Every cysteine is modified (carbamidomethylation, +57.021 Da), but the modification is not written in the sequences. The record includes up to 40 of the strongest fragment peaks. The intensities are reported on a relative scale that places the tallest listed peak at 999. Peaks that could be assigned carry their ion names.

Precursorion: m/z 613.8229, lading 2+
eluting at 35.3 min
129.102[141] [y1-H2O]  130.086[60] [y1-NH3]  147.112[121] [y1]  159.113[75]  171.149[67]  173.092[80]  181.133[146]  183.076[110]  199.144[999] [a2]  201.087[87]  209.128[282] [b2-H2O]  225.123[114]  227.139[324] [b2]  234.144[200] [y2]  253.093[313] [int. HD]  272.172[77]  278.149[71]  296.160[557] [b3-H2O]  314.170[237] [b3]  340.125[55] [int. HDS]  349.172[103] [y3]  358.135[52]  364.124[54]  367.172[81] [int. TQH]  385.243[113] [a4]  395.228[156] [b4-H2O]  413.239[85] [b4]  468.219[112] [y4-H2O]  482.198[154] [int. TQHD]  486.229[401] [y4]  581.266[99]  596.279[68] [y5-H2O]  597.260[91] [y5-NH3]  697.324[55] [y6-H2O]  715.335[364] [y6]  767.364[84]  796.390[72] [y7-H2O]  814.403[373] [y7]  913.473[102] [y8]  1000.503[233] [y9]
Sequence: [+26.0157]-LSSVVTQHDSK 0.90
Calculated monoisotopic mass: 1225.6303 Da
Bonds covered: 8 of 10
Protein's organism: Homo sapiens
Precursor neutral mass: 1225.631 Da
Residues whose order the peaks leave open: L1-S2, T6-Q7

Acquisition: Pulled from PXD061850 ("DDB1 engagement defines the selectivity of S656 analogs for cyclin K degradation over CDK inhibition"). The origin of the sample is Homo sapiens. OCI-AML5 cells treated with DMSO or 8 µM S656 for 5 h, lysed in Triton X-100 buffer, trypsin digested; Q Exactive HF with FAIMS stepping six compensation voltages, m/z 540-661 window; PEAKS X Pro and DEP analysis. Sample details: strain: OCI-AML5; material: cells. The digestion used trypsin. Measured on Q Exactive HF (HCD).